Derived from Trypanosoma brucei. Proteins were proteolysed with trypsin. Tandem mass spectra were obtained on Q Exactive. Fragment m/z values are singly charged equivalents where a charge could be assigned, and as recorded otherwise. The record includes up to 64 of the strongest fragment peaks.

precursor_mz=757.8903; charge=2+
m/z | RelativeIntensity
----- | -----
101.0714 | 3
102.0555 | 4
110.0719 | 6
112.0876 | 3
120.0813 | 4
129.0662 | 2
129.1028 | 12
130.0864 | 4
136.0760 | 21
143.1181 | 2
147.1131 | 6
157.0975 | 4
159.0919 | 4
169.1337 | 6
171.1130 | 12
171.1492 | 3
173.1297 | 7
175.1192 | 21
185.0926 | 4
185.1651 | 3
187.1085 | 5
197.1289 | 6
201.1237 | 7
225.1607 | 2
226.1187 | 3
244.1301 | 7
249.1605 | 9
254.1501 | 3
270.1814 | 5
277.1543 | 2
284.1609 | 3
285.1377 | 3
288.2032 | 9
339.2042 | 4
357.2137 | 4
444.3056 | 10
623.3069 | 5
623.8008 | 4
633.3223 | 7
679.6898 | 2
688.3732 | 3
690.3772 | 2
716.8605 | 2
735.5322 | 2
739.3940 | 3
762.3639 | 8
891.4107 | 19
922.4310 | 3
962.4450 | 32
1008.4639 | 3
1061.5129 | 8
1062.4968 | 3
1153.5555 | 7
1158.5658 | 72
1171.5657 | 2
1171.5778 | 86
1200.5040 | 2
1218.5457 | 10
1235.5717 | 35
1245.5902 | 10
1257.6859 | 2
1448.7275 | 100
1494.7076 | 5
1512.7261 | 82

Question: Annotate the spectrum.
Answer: 175.1192: y1; 288.2032: y2; 633.3223: y5; 762.3639: y6; 891.4107: y7; 962.4450: y8; 1061.5129: y9; 1158.5658: y10; 1245.5902: y11; 623.3069: y11++; 171.1130: b2; 270.1814: b3; 357.2137: b4; 339.2042: b4-H2O; 143.1181: a2; 226.1187: int(GVS-H2O); 244.1301: int(GVS); 284.1609: int(VSP); 102.0555: immonium E; 112.0876: immonium R-NH3

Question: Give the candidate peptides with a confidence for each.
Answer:
- IGVSPVAEESEELR (99%)

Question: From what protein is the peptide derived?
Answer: Uncharacterized protein (Tb06.3A7.840, Q585B8), residues 89 to 102.

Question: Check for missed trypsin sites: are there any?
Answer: Zero missed sites.

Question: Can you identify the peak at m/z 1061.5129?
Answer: The peak at m/z 1061.5129 is the ion y9, which here means the last 9 residues (VAEESEELR), charge 1+.

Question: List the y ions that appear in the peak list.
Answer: y1, y2, y5, y6, y7, y8, y9, y10 and y11.